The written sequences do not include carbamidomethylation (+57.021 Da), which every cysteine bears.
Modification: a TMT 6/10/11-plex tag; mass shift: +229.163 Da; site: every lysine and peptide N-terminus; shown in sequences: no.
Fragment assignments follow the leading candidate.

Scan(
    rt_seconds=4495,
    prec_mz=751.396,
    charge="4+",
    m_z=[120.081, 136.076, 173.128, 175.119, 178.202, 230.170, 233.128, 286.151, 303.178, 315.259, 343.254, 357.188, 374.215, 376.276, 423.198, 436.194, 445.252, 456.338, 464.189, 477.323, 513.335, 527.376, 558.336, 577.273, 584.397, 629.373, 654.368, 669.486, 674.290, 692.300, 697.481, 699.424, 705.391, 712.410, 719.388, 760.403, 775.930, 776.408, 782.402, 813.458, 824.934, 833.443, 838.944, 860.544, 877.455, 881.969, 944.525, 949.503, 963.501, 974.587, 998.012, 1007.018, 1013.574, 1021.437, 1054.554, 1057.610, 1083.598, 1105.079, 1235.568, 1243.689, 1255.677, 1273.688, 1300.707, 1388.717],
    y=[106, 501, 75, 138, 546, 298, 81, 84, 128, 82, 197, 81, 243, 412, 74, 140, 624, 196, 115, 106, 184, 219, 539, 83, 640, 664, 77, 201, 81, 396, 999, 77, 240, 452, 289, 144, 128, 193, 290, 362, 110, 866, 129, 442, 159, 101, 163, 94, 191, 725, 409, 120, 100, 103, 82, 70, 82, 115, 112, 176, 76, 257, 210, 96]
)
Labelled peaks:
  175.12 y1+
  303.18 y3+
  374.22 y4+
  445.25 y5+
  558.34 y6+
  629.37 y7+
  776.41 y8+
  877.46 y9+
  343.25 b1+
  456.34 b2+
  527.38 b3+
  584.40 b4+
  697.48 b5+
  860.54 b6+
  974.59 b7+
  1243.69 b10+
  1300.71 b11+
  719.39 b12++
  775.93 b13++
  833.44 b14++
  881.97 b15++
  963.50 b16++
  1007.02 b17++
  286.15 y3-NH3+
  357.19 y4-NH3+
  712.41 y8-CH4SO+
  813.46 y9-CH4SO+
  1013.57 y11-CH4SO+
  1273.69 y13-CH4SO+
  1388.72 y14-CH4SO+
  824.93 b14-NH3++
  998.01 b17-H2O++
  1054.55 b18-H2O++
  1105.08 b19-H2O++
  315.26 a1+
  669.49 a5+
  423.20 internal DGHI
  464.19 internal PGDGH
  577.27 internal PGDGHI
  136.08 Y immonium
  230.17 tag ion
Peptide call: ILAGLYNPGDGHIDPYSLTM[Oxidation]ALAAGAR, probability 99%
Modifications: oxidation on M20 | Chemical formula: C131[13C]4H213N34[15N]O40S | Monoisotopic mass: 3001.5534 Da | Bonds covered: 23 of 26 | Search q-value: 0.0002 | Source protein: Dimethylglycine dehydrogenase, mitochondrial (Dmgdh, Q9DBT9) | Protein positions: 174-200 | Precursor neutral mass: 3001.555 Da

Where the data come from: Sample species: Mus musculus. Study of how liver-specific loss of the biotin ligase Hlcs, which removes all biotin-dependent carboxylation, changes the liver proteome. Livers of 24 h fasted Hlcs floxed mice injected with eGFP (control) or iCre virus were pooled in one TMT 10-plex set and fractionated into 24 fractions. The sample: run type: fraction series; material: liver; genotype: Hlcs floxed; time: 24 h fasted; tmt mix: eGFP-injected control and iCre-injected Hlcs liver knockout; fraction: 12. Proteins were cut into peptides with trypsin. Which instrument and fragmentation? Orbitrap Fusion Lumos and HCD.